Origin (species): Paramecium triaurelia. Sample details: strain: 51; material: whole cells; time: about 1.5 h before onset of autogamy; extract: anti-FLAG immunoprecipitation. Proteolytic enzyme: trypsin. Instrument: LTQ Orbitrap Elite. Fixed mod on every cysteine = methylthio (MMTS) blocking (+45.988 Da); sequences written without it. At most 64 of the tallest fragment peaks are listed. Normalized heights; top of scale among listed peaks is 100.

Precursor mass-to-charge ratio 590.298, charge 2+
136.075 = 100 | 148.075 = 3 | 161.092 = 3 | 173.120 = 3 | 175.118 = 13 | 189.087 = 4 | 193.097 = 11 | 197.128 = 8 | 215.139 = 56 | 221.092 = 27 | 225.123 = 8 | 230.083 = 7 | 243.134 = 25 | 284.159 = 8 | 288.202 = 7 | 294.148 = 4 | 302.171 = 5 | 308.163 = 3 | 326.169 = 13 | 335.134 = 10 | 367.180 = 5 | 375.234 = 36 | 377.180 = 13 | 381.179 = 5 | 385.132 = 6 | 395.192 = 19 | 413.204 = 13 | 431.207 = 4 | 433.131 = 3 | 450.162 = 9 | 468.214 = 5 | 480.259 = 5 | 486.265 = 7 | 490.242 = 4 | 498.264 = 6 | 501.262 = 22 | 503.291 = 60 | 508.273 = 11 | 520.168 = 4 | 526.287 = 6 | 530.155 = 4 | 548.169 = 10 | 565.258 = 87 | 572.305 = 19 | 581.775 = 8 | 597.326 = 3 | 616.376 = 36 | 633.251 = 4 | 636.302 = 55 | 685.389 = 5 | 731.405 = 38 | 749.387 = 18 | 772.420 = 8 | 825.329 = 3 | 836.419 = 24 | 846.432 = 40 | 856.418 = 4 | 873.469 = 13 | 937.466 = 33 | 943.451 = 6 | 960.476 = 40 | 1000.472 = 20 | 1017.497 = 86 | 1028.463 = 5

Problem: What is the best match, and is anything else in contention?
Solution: ELTSLAPSSM[+15.9949]K - 0.99

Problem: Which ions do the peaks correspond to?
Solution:
- y5, 565.26
- a2, 215.14
- y6, 636.30
- y9, 937.47
- b2, 243.13
- y8, 836.42
- y6-CH4SO, 572.31
- y7, 749.39
- y9-CH4SO, 873.47
- b3-H2O, 326.17
- b4-H2O, 413.20
- y8-CH4SO, 772.42
- b2-H2O, 225.12
- int LTS-H2O, 284.16
- b5-H2O, 526.29
- int LTS, 302.17
- y7-CH4SO, 685.39
- y3, 381.18
- y4, 468.21
- y2, 294.15
- b6-H2O, 597.33
Another precursor seems to contribute: YGNDDIQSIR [z=2] - y1 175.12, b2 221.09, y2 288.20, b3 335.13, y3 375.23, b4 450.16, y4 503.29, y5 616.38, y6 731.41, y7 846.43, y8 960.48, y9 1017.50